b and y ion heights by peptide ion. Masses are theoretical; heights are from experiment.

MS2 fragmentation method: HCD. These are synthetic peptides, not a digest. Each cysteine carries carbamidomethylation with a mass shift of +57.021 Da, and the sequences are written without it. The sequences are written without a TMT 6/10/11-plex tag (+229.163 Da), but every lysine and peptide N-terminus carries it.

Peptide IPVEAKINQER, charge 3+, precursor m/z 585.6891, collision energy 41
175.119	33	y1+
304.162	4	y2+
343.254	65	b1+
432.220	4	y3+
440.307	2	b2+
508.806	2	y6++
539.375	6	b3+
544.325	13	y7++
546.263	7	y4+
548.860	17	b6++
605.402	5	b7++
608.846	8	y8++
658.380	6	y9++
659.347	7	y5+
662.424	5	b8++
668.418	7	b4+
706.907	100	y10++
726.453	5	b9++
739.455	3	b5+
790.974	4	b10++
1016.605	2	y6+
1087.642	4	y7+
1216.685	6	y8+
1315.753	3	y9+
1412.806	7	y10+

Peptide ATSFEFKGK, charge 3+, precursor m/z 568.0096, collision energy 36
301.207	72	b1+
376.276	47	y1+
395.781	27	y3++
402.255	38	b2+
433.297	97	y2+
469.315	100	y4++
489.287	32	b3+
533.837	21	y5++
607.371	26	y6++
635.366	33	b7++
636.355	40	b4+
650.887	53	y7++
663.877	18	b8++
701.411	93	y8++
790.555	14	y3+
912.466	21	b6+
937.624	17	y4+
1066.666	11	y5+

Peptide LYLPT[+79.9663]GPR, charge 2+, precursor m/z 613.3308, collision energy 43
175.119	39	y1+
272.172	9	y2+
329.193	30	y3+
343.254	78	b1+
506.318	100	b2+
619.402	65	b3+

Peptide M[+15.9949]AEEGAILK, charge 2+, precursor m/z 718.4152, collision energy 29
376.276	100	y1+
377.206	53	b1+
448.243	11	b2+
489.360	68	y2+
577.285	36	b3+
602.444	38	y3+
706.328	49	b4+
730.502	87	y5+
763.349	9	b5+
834.386	22	b6+
859.545	53	y6+
947.471	26	b7+
988.588	33	y7+
1059.625	65	y8+
1060.555	50	b8+

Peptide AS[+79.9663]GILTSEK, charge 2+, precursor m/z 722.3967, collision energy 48
301.207	100	b1+
347.203	1	y4++
376.276	83	y1+
468.206	3	b2+
505.318	17	y2+
525.227	2	b3+
592.350	28	y3+
638.311	3	b4+
693.398	20	y4+
806.482	11	y5+
976.588	2	y7+